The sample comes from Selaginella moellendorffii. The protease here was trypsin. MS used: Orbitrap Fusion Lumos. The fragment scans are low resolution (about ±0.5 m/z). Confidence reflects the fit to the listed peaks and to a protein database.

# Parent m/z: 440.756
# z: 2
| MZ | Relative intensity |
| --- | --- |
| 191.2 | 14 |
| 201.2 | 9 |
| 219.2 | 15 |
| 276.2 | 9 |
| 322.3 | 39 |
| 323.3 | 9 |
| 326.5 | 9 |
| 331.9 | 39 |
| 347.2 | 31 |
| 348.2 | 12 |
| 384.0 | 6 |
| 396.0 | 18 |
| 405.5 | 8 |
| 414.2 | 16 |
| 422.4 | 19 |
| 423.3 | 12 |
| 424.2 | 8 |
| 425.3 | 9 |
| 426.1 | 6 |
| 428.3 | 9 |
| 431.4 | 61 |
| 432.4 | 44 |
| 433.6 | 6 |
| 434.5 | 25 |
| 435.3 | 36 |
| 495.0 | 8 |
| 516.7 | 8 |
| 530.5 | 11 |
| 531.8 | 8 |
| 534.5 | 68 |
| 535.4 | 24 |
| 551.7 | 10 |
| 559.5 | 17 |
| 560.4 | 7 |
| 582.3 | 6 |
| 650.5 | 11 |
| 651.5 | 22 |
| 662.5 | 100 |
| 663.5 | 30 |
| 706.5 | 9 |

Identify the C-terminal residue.
Arginine [R].

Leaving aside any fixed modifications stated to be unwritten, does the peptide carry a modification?
Modifications to report: none.

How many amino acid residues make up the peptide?
7 amino acid residues.

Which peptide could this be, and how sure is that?
AFQVIFR
Match confidence: almost certain

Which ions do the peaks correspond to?
a2 (191.2) | b2-H2O (201.2) | b2 (219.2) | y2 (322.3) | y5^2+ (331.9) | b3 (347.2) | y6^2+ (405.5) | b4-H2O (428.3) | y3 (435.3) | y4 (534.5) | y4 13C (535.4) | b5 (559.5) | b5 13C (560.4) | y5 (662.5) | y5 13C (663.5) | b6 (706.5)